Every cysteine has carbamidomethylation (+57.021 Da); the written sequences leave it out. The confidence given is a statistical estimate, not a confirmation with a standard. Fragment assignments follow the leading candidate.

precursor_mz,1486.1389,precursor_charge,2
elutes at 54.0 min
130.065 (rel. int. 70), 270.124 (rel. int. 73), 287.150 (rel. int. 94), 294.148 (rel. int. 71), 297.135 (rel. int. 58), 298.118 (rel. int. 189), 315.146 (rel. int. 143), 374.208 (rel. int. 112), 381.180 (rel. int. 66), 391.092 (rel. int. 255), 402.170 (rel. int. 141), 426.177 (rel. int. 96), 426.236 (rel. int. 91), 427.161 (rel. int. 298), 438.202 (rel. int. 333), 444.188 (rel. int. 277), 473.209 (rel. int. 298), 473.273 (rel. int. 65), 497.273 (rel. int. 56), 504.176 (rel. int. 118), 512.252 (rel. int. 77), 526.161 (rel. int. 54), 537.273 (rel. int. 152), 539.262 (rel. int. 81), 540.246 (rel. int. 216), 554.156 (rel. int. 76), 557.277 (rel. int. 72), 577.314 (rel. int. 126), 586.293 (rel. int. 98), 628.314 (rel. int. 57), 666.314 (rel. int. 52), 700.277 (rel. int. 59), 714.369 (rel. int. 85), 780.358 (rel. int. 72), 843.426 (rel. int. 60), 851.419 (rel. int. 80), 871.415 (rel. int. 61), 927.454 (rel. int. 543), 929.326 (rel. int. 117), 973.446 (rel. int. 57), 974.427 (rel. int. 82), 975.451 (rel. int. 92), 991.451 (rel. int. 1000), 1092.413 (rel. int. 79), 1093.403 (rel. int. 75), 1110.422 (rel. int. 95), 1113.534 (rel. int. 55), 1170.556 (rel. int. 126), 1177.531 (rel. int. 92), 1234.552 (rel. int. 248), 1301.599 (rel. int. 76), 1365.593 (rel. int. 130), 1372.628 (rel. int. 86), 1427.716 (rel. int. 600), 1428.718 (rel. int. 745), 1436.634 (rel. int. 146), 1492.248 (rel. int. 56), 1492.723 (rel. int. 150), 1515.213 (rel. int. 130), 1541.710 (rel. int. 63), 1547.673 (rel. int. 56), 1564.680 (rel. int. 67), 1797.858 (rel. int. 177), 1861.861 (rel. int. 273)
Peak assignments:
287.150 → a2
294.148 → y2
297.135 → b2-H2O
298.118 → b2-NH3
315.146 → b2
381.180 → y3
391.092 → int. CDD
426.177 → b3-H2O
426.236 → int. PSLQ
427.161 → b3-NH3
438.202 → y4
444.188 → b3
473.273 → y5-CH4SO
497.273 → int. PSLQA
504.176 → int. ICDD
537.273 → y5
539.262 → b4-H2O
540.246 → b4-NH3
554.156 → int. CDDY
557.277 → b4
628.314 → int. PSLQAM
666.314 → y6
700.277 → b5-NH3
780.358 → y7
927.454 → y9-CH4SO
973.446 → y9-H2O
974.427 → y9-NH3
991.451 → y9
1092.413 → b8-H2O
1093.403 → b8-NH3
1110.422 → b8
1113.534 → y10-CH4SO
1170.556 → y11-CH4SO
1177.531 → y10
1234.552 → y11
1301.599 → y12-CH4SO
1365.593 → y12
1372.628 → y13-CH4SO
1436.634 → y13
1547.673 → y14-NH3
1564.680 → y14
1797.858 → y17-CH4SO
1861.861 → y17
Best match: QWEICDDYPSLQAMGWPNNEVGSM(ox)K
Match confidence: 99%
Modified residues: oxidation on M24
Molecular formula: C128H187N33O43S3
Monoisotopic mass: 2970.2623 Da
Protein: Beta-crystallin A3 (CRYBA1, P11843)
Protein's organism: Bos taurus
Observed mass: 2970.263 Da
Order taken from the database: Q1-W2, C5-Y8, P9-L11, P17-N18, M24-K25

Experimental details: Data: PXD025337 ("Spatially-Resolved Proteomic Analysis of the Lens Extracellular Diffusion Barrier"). Sample origin: Bos taurus. Sample conditions: material: lens cortex (laser capture microdissected). For digestion, trypsin was used. For these measurements the instrument was Q Exactive Plus and fragmentation was done by HCD.